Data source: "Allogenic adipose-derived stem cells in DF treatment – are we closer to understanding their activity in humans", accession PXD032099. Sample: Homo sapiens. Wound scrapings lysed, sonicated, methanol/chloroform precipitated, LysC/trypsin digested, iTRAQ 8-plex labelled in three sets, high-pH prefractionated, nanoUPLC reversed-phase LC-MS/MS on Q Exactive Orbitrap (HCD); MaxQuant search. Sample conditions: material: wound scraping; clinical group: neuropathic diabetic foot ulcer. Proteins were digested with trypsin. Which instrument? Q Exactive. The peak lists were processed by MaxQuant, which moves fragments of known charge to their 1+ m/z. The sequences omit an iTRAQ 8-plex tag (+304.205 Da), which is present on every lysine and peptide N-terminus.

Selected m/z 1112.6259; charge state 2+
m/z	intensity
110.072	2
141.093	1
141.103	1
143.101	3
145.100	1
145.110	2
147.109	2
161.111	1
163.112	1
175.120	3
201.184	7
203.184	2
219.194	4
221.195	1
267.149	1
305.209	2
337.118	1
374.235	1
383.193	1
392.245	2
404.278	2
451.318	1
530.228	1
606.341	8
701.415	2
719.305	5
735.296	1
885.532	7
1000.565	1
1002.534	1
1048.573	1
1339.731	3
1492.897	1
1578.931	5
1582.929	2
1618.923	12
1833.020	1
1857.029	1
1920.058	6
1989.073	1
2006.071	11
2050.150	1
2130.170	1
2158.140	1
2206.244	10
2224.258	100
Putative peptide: SVN[+0.9840]GKEDAIWNLLR
Confidence in the match: 90%
Lower-ranked matches: none
Modifications: deamidation on N3
Elemental formula: C85[13C]14H162N26[15N]2O29
Calculated monoisotopic mass: 2223.2473 Da
Mass error: -4.5 ppm
Explained intensity: 62%
Bond coverage: 6 of 13
Source protein: Lactotransferrin (LTF, P02788)
Taxon: Homo sapiens
Measured neutral mass: 2223.237 Da
Order taken from the database: V2-N3, G4-E6, A8-I9, W10-L13
Explained peaks: 2224.258 = p | 1618.923 = y11 | 606.341 = b3 | 885.532 = y7 | 1339.731 = b7 | 175.120 = y1 | 305.209 = whole tag | 392.245 = b1 | 701.415 = y5 | 1000.565 = y8 | 2050.150 = b13 | 1833.020 = y13